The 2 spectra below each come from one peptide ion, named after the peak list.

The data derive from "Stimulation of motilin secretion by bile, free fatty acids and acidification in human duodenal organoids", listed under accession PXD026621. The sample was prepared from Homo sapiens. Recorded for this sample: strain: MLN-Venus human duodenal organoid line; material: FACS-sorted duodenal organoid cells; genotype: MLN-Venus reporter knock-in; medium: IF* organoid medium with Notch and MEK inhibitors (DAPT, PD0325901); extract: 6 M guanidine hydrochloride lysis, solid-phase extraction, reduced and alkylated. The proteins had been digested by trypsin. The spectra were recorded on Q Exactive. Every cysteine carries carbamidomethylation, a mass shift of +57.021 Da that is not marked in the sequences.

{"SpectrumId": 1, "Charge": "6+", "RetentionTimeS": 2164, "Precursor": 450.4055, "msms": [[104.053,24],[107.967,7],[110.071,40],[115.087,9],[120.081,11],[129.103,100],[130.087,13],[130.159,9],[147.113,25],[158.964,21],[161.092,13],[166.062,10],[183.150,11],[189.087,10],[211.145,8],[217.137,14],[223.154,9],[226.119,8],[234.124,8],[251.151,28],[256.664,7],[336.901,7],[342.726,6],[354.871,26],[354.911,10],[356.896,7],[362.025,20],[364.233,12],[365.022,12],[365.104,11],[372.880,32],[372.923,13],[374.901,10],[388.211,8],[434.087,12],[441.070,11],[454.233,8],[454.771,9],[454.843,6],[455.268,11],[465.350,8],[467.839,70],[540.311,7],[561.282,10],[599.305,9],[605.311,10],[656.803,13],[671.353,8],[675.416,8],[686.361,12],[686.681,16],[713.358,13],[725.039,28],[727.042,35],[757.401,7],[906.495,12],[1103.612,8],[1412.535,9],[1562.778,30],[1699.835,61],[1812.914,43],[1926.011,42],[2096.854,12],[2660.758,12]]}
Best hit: TSNKPLMIIHHLDECPHSQALKK (confidence 90%)
Elemental formula: C117H193N35O34S2 | Explained intensity: 43% | Protein's organism: Homo sapiens | Order not shown by the fragments: T1-S2, N3-L6, L12-D13, E14-C15, P16-K22
Matched peaks: {"129.10": "y1-H2O", "1699.84": "y14", "1812.91": "y15", "1926.01": "y16", "110.07": "Imm-H", "1562.78": "y13", "147.11": "y1", "104.05": "Imm-M", "713.36": "y12++", "161.09": "a2", "130.09": "y1-NH3", "686.36": "y17+++", "364.23": "IIH internal", "455.27": "PLMI internal", "189.09": "b2", "599.31": "y10++", "454.77": "y8++", "388.21": "IHH internal"}

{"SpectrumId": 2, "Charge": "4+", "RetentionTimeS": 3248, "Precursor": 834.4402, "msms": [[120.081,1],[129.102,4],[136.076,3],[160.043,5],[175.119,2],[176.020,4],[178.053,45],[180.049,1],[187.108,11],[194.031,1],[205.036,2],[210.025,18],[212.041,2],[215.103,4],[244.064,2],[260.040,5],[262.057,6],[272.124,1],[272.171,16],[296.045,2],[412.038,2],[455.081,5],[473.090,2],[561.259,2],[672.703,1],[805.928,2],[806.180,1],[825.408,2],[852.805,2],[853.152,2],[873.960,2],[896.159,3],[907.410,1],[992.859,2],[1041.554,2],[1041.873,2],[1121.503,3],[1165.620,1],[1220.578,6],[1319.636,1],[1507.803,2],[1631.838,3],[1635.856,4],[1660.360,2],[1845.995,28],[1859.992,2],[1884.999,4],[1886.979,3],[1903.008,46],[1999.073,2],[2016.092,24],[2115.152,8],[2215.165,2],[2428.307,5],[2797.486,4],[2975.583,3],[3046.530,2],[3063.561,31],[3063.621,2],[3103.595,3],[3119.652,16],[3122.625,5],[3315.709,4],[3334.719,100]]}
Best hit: DVGSYQEKVDVVLGPIQLQTPPRREEEPR (confidence 99%)
Elemental formula: C145H236N42O48 | Explained intensity: 65% | Protein's organism: Homo sapiens | Order not shown by the fragments: D1-V2, Y5-E7, V9-D10, P15-I16, L18-T20, P21-E27
Matched peaks: {"3334.72": "precursor", "1903.01": "y16", "3063.56": "b27", "1846.00": "y15", "2016.09": "y17", "272.17": "y2", "187.11": "a2", "2115.15": "y18", "1220.58": "b11", "2428.31": "y21", "215.10": "b2", "1885.00": "y16-H2O", "1635.86": "y13", "136.08": "Imm-Y", "3103.60": "y27-NH3", "1121.50": "b10", "992.86": "y25+++", "3063.62": "y26", "3046.53": "b27-NH3", "561.26": "b10++", "1999.07": "y17-NH3", "852.81": "y22+++", "1507.80": "y12", "175.12": "y1", "907.41": "b8", "272.12": "b3", "1165.62": "y9", "1319.64": "b12", "672.70": "y17+++"}